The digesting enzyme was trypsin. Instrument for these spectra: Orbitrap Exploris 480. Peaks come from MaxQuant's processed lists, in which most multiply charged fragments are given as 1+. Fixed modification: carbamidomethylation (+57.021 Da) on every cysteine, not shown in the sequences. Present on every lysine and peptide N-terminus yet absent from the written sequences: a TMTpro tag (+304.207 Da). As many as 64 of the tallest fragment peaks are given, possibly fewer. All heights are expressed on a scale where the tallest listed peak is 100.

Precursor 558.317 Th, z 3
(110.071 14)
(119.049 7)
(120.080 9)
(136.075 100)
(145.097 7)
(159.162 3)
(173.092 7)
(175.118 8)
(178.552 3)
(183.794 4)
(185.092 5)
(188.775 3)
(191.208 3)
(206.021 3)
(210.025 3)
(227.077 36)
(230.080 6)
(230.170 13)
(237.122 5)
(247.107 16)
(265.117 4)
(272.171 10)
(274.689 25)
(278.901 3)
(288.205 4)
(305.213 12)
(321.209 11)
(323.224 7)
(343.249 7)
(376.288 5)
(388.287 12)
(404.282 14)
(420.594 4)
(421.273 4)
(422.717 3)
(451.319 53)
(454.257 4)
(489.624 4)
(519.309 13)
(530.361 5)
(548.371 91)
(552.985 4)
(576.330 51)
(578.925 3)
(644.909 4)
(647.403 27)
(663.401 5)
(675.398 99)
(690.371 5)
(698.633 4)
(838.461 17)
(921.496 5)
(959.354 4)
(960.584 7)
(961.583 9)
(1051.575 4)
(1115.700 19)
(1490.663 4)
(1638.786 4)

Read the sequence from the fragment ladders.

For precursor m/z 558.317 and charge 3+: neutral mass 1671.929 Da.

We read the y series from the C-terminus, starting from water plus a proton (19.018):
y1 451.319: +432.301 = K(+304.21)
y2 548.371: +97.052 = P
y3 663.401: +115.030 = D
From the last y ion to the intact peptide (MH+): 1009.54 = a stretch that the mass alone does not identify

Beginning at a proton (1.007), read the b ions from the N-terminus:
b1 404.282: +403.275 = V with the terminal +304.21
b2 519.309: +115.027 = D
b3 576.330: +57.021 = G
b4 675.398: +99.068 = V
b5 838.461: +163.063 = Y

From b 838.461, y 663.401 and the neutral mass: 172.08 = a gap consistent with A + T

Result: VDGVY<172.08>DPK, incomplete where a mass is shown.

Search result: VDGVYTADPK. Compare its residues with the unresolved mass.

- TA: calculated 172.085, observed 172.08
The whole peptide comes to 1671.933 Da, against 1671.929 measured.

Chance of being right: 99%
Peak identities: 136.075 = imm. Y; 145.097 = internal-TA-CO; 173.092 = internal-TA; 237.122 = internal-YT-CO; 247.107 = internal-YT-H2O; 265.117 = internal-YT; 274.689 = y2++; 305.213 = intact tag; 376.288 = a1; 404.282 = b1; 451.319 = y1; 519.309 = b2; 530.361 = y2-H2O; 548.371 = y2; 576.330 = b3; 647.403 = a4; 663.401 = y3; 675.398 = b4; 838.461 = b5; 921.496 = b6-H2O